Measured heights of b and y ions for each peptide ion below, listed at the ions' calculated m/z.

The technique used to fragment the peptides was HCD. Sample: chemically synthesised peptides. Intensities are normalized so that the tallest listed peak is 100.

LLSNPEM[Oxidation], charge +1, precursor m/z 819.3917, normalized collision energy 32
166.053 11 y1
227.175 7 b2
295.096 7 y2
314.207 2 b3
392.149 100 y3
428.250 3 b4
506.192 6 y4
525.303 1 b5
593.224 2 y5
654.346 3 b6

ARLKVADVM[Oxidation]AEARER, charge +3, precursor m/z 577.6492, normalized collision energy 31
175.119 43 y1
228.146 12 b2
266.154 42 y4 2+
304.162 4 y2
320.219 4 b6 2+
330.675 2 y5 2+
341.230 3 b3
366.193 8 y6 2+
377.732 11 b7 2+
427.266 8 b8 2+
439.711 5 y7 2+
489.245 100 y8 2+
500.784 4 b9 2+
531.300 5 y4
582.277 6 y10 2+
631.812 6 y11 2+
639.430 5 b6
660.342 4 y5
695.859 10 y12 2+
731.379 6 y6
752.401 25 y13 2+
754.457 74 b7
778.914 19 b14 2+
1200.641 6 b11

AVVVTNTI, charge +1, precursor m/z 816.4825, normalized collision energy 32
171.113 32 b2
233.150 10 y2
270.181 100 b3
347.193 6 y3
369.250 25 b4
448.240 6 y4
470.297 10 b5
547.309 6 y5
685.388 4 b7

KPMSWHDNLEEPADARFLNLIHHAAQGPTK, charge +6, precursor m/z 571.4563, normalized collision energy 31
147.113 20 y1
173.110 3 y3 2+
226.155 10 b2
248.160 7 y2
265.650 1 y5 2+
345.213 15 y3
357.195 4 b3
384.187 4 b6 2+
391.556 3 y11 3+
402.235 32 y4
405.217 42 y8 2+
441.700 15 b7 2+
473.746 58 y9 2+
498.721 100 b8 2+
516.288 1 y14 3+
530.293 25 y5
555.263 84 b9 2+
568.322 4 y15 3+
586.830 9 y11 2+
592.001 37 y16 3+
601.330 22 y6
619.785 73 b10 2+
626.625 2 b16 3+
630.343 45 y17 3+
643.852 10 y12 2+
654.022 30 y18 3+
672.367 48 y7
675.648 2 b17 3+
684.306 55 b11 2+
686.373 74 y19 3+
713.342 2 b18 3+
729.387 10 y20 3+
732.832 2 b12 2+
751.357 7 b19 3+
767.366 8 b6
772.401 5 y21 3+
773.928 2 y14 2+
809.426 39 y8
825.865 2 b14 2+
872.432 3 b22 3+
882.393 6 b7
886.453 7 y24 3+
946.485 15 y9
996.436 5 b8
1109.520 3 b9
1126.531 4 b19 2+
1238.562 2 b10
1367.605 3 b11

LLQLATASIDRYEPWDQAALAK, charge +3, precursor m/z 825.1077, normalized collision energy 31
147.113 19 y1
218.150 25 y2
227.175 40 b2
331.234 18 y3
355.234 61 b3
402.271 12 y4
468.318 10 b4
473.308 7 y5
500.267 14 y9 2+
539.355 7 b5
601.367 18 y6
716.394 7 y7
724.370 11 y12 2+
781.884 5 y13 2+
838.426 12 y14 2+
879.465 2 b15 2+
881.942 31 y15 2+
902.473 6 y8
917.460 29 y16 2+
967.984 64 y17 2+
999.526 33 y9
1003.503 100 y18 2+
1060.045 61 y19 2+
1124.074 41 y20 2+
1128.568 4 y10
1180.616 5 y21 2+
1291.632 5 y11
1474.790 5 b13

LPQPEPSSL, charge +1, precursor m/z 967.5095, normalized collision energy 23
339.203 8 b3
403.219 23 y4
436.255 2 b4
532.261 1 y5
565.298 55 b5
629.314 100 y6
662.351 1 b6
749.383 7 b7
757.373 20 y7
836.415 9 b8
854.425 17 y8

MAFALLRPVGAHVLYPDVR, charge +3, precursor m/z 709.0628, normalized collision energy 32
175.119 22 y1
203.085 15 b2
274.187 100 y2
350.153 9 b3
421.190 7 b4
486.267 9 y4
563.804 5 y10 2+
632.853 39 b12 2+
649.330 23 y5
682.387 23 b13 2+
738.929 17 b14 2+
739.915 8 y13 2+
762.414 47 y6
796.457 14 y14 2+
803.460 6 b7
852.999 14 y15 2+
861.483 25 y7
888.518 19 y16 2+
926.501 13 b17 2+
962.052 33 y17 2+
997.570 17 y18 2+
1127.639 44 b11

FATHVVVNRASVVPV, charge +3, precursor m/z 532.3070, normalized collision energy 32
215.139 100 y2
219.113 3 b2
314.207 1 y3
457.219 7 b4
512.788 2 b9 2+
548.307 5 b10 2+
556.288 10 b5
591.823 40 b11 2+
641.357 38 b12 2+
655.356 3 b6
690.891 19 b13 2+
1182.638 2 b11
1281.706 4 b12

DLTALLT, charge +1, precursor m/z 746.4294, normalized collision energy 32
229.118 29 b2
233.150 8 y2
330.166 40 b3
401.203 100 b4
514.287 54 b5
627.371 5 b6

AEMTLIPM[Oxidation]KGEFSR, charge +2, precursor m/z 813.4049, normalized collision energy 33
175.119 7 y1
201.087 23 b2
332.127 11 b3
409.219 6 y3
433.175 22 b4
484.237 23 y8 2+
538.262 1 y4
540.779 5 y9 2+
546.259 22 b5
595.283 11 y5
597.321 2 y10 2+
647.845 4 y11 2+
659.343 5 b6
713.365 6 y12 2+
723.378 9 y6
870.414 2 y7
967.467 100 y8
1080.551 17 y9
1193.635 7 y10
1294.682 5 y11
1425.723 2 y12
1451.691 1 b13

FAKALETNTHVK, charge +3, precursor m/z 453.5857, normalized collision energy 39
147.113 98 y1
192.124 21 y3 2+
219.113 54 b2
242.648 9 y4 2+
246.181 92 y2
299.669 4 y5 2+
330.689 4 b6 2+
347.208 28 b3
350.193 10 y6 2+
383.240 98 y3
414.714 1 y7 2+
418.245 100 b4
471.256 6 y8 2+
484.288 69 y4
488.759 2 b9 2+
506.775 3 y9 2+
531.329 36 b5
570.822 7 y10 2+
598.331 52 y5
606.341 2 y11 2+
660.372 17 b6
699.378 51 y6
761.419 3 b7
828.421 29 y7
875.462 1 b8
941.505 20 y8
1012.542 25 y9

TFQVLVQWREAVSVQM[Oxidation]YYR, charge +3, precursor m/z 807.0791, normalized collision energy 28
175.119 9 y1
249.123 26 b2
377.182 42 b3
476.250 21 b4
589.334 9 b5
644.346 2 b10 2+
679.864 5 b11 2+
688.403 5 b6
709.348 12 y11 2+
776.340 14 y5
802.388 26 y12 2+
866.417 49 y13 2+
915.951 67 y14 2+
962.440 21 y7
972.493 100 y15 2+
1022.028 72 y16 2+
1061.508 9 y8
1086.057 79 y17 2+